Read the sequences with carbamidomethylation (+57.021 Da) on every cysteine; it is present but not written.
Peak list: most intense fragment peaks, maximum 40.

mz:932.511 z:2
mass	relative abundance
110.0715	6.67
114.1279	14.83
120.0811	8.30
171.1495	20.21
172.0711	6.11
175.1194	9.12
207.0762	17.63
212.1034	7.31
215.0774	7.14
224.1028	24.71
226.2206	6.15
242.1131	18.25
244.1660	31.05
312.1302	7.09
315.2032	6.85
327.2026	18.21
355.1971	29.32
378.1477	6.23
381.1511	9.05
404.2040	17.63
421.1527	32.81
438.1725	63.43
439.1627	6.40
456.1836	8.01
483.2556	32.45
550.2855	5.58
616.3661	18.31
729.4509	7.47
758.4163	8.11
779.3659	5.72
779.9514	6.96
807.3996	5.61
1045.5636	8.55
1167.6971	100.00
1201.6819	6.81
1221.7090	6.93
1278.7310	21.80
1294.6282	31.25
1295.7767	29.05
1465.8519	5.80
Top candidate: [Carbamyl]-GNPSGIQPDLLISLTAPK
Confidence in the match: 85%
Next best: none close
Modified residues: carbamylation on the N-terminus | Elemental formula: C82H138N22O27 | Calculated monoisotopic mass: 1863.0102 Da | Cleavages seen: 9 of 17 | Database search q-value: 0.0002
Peak annotations:
244.1660 → y2
315.2032 → y3
616.3661 → y6
729.4509 → y7
1167.6971 → y11
1465.8519 → y14
215.0774 → b2
312.1302 → b3
456.1836 → b5
1278.7310 → y12-17
381.1511 → b4-18
438.1725 → b5-18
212.1034 → internal-NP
224.1028 → internal-PSG-18
242.1131 → internal-PSG
355.1971 → internal-PSGI
483.2556 → internal-PSGIQ

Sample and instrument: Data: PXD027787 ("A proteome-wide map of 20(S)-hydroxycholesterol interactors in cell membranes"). The sample analysed here came from Mus musculus. The sample was digested using trypsin. Fragmentation was done with HCD.